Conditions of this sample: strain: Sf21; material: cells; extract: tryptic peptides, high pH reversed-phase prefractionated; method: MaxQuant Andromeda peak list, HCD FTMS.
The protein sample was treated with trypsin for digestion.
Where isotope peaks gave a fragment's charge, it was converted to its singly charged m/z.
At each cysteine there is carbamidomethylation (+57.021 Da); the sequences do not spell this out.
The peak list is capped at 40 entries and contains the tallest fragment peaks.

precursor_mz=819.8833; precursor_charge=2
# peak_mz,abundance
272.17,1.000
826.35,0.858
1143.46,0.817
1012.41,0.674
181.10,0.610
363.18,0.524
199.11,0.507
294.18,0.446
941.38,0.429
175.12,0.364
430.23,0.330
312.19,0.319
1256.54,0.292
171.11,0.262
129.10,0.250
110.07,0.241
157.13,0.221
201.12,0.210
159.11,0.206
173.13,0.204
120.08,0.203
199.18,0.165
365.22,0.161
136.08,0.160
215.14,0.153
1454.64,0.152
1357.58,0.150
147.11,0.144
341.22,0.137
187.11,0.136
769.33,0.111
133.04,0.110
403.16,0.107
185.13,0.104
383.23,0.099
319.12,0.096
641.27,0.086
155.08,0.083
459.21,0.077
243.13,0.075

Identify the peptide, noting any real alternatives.
ALPTIMADGGAYDMGR
Posterior probability: 99%

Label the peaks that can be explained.
136.08 Y immonium; 157.13 a2; 171.11 internal-PT-CO; 175.12 y1; 181.10 internal-PT-H2O; 185.13 b2; 199.11 internal-PT; 215.14 internal-TI; 294.18 internal-LPT-H2O; 312.19 internal-LPT; 363.18 y3; 365.22 b4-H2O; 383.23 b4; 641.27 y5; 769.33 y7; 826.35 y8; 941.38 y9; 1012.41 y10; 1143.46 y11; 1256.54 y12; 1357.58 y13; 1454.64 y14

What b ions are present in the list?
b2 and b4.

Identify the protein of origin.
Anaphase-promoting complex subunit 5 (LOC118272985, A0A2H1VHZ5, Spodoptera frugiperda), residues 668 to 683.